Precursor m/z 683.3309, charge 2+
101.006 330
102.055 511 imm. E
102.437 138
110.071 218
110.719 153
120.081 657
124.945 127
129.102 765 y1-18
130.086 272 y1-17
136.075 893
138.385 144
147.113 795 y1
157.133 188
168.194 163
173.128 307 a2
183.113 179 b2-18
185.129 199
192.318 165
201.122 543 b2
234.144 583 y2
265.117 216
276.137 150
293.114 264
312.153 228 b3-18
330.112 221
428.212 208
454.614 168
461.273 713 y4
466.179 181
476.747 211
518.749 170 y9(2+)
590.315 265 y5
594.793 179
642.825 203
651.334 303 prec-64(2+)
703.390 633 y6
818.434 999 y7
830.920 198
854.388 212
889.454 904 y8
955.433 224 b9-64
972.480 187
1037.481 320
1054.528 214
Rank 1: LSEM[Oxidation]ADLENLSK - very high, 99%
Mods: oxidation on M4; Protein's organism: Homo sapiens

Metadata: Sample source (organism): Homo sapiens. Proteins analysed by LC-MS/MS on a Q Exactive. Sample details: method: Q Exactive, LC-MS/MS. The digestion used trypsin. MS/MS fragmentation: HCD.